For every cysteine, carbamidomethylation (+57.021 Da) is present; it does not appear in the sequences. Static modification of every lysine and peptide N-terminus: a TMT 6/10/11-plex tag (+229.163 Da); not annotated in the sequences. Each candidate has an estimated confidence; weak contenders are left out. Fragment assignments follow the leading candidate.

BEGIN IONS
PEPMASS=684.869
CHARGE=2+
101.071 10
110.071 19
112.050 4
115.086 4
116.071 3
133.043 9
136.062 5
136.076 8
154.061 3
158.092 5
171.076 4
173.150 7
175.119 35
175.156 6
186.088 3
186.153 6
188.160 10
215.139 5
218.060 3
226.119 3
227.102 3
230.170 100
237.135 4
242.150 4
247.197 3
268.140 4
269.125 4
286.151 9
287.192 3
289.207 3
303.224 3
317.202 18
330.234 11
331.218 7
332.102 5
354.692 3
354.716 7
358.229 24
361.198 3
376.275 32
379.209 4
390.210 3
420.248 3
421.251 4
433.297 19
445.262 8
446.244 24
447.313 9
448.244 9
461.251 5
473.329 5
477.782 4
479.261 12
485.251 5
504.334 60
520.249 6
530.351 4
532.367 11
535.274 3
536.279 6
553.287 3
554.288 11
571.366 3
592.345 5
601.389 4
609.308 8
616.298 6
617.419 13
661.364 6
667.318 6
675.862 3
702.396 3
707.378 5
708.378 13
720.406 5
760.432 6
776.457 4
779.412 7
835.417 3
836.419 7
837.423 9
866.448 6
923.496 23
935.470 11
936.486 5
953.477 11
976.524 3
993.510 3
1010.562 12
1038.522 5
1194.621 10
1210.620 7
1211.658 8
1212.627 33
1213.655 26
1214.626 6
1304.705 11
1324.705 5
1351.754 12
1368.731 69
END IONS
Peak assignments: 230.170 intact tag, 1368.731 precursor, 175.119 y1, 446.244 b2, 923.496 y8, 708.378 b4, 953.477 b7, 935.470 b7-H2O, 101.071 Imm-Q, 1194.621 b9, 286.151 y2-NH3, 609.308 b3, 136.076 Imm-Y, 779.412 b5, 331.218 b1, 661.364 y6, 760.432 y7, 866.448 b6, 1038.522 y9, 158.092 y1-NH3, 675.862 precursor-H2O++, 303.224 a1
Peptide call: TDYVASSIQR
Probability correct: 99%
Modified residues: only the fixed ones
Calculated monoisotopic mass: 1367.7248 Da
Share of listed intensity explained: 38%
Bonds covered: 8 of 9
Source protein: Dual oxidase 2 (DUOX2, Q9NRD8)
Measured neutral mass: 1367.723 Da
Stretches of unproven order: I8-Q9

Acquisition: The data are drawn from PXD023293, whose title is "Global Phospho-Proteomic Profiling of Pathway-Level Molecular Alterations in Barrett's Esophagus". The analysed material came from Homo sapiens. Experimental condition: material: esophageal biopsy; multiplexed: Barrett's esophagus, paired adjacent normal and non-Barrett's control biopsies. Digest: trypsin. The measurements were made on Q Exactive HF-X. Charge deconvolution was applied to those fragments whose charge was readable.